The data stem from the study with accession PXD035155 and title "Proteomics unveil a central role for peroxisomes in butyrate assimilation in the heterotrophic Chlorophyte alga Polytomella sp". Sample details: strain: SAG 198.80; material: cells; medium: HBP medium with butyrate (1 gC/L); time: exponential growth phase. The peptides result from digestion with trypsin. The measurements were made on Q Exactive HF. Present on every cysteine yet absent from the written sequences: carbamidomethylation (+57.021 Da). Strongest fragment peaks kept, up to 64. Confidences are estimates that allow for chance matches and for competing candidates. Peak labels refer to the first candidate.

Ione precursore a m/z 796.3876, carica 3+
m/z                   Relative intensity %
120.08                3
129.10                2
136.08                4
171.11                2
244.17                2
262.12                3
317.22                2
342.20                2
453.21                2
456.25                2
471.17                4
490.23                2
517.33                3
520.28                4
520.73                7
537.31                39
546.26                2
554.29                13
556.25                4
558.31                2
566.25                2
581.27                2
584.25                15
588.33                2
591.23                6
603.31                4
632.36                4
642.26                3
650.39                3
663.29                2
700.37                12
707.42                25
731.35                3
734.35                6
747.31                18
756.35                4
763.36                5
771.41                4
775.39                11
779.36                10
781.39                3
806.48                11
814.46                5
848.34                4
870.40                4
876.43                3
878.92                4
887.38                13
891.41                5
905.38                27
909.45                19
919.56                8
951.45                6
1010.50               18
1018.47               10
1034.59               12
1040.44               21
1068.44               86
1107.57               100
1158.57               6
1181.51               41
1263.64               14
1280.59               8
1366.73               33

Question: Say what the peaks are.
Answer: 317.22 is y3, 517.33 is y5, 632.36 is y6, 1010.50 is y9, 1107.57 is y10, 554.29 is y10^2, 471.17 is b4, 584.25 is b5, 747.31 is b6, 905.38 is b8, 1068.44 is b9, 1181.51 is b10, 1280.59 is b11, 129.10 is y1-18, 566.25 is b5-18, 887.38 is b8-18, 556.25 is a5, 171.11 is int LG, 136.08 is imm Y

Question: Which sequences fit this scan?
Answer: MDSHLYTGYLVPTNYDSLLGK, probability 0.99

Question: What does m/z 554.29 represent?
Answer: The annotation at m/z 554.29 is y10^2, which stands for the last 10 residues (PTNYDSLLGK), charge 2+.